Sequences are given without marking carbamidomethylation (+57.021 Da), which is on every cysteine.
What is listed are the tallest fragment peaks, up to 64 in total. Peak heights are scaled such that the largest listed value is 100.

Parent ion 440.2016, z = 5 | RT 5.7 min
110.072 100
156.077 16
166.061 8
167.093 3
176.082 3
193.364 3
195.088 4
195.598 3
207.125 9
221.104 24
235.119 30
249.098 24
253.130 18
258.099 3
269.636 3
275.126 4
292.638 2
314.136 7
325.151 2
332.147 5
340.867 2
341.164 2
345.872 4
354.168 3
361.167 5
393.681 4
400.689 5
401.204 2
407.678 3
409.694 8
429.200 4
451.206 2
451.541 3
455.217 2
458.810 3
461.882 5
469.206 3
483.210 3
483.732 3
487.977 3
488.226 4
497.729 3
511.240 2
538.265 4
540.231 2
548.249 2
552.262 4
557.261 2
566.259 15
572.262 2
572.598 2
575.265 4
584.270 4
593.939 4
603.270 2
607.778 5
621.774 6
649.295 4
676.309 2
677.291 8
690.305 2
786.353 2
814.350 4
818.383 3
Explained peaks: 156.077 y1 +H, 253.130 y2 +P, 195.598 y3 2+ +H, 584.270 y5 +GH, 292.638 y5 2+, 361.167 y6 2+ +H, 818.383 y7 +P, 409.694 y7 2+, 575.265 y10 2+ +GHH, 461.882 y12 3+ +PH, 572.262 y15 3+ +GHH, 249.098 b2 +[-17.0265]-QH, 483.210 b4 +PH, 540.231 b5 +G, 677.291 b6 +H, 814.350 b7 +H, 407.678 b7 2+, 621.774 b11 2+, 690.305 b12 2+ +H, 603.270 b16 3+, 235.119 y2-H2O, 221.104 a2, 455.217 a4, 649.295 a6, 786.353 a7, 167.093 internal HG-CO, 195.088 internal HG, 275.126 internal HH, 332.147 internal HGH, 429.200 internal HPHG, 469.206 internal HGHH, 566.259 internal PHGHH, 110.072 imm. H, 572.598 y15 3+ isotope
Best match: [-17.0265]-QHPHGHHPHGHHPHGHHPH (99%)
Mods: cyclisation to pyroglutamate on the N-terminus
Chemical formula: C97H121N41O21
Theoretical neutral mass: 2195.9661 Da
Precursor mass error: +2.5 ppm
Matched intensity: 75%
Source protein: Histidine-rich glycoprotein (HRG, P04196)
Protein positions: 379-397
Protein's organism: Homo sapiens
Measured neutral mass: 2195.972 Da
Order taken from the database: Q1-H2, P3-H4, P8-H9, G10-H11, G15-H16

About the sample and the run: Sample organism: Homo sapiens. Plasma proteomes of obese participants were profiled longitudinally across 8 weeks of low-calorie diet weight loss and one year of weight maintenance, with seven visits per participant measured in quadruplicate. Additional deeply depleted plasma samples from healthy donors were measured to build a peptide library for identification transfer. Experimental condition: material: blood plasma. The data were collected using HCD fragmentation.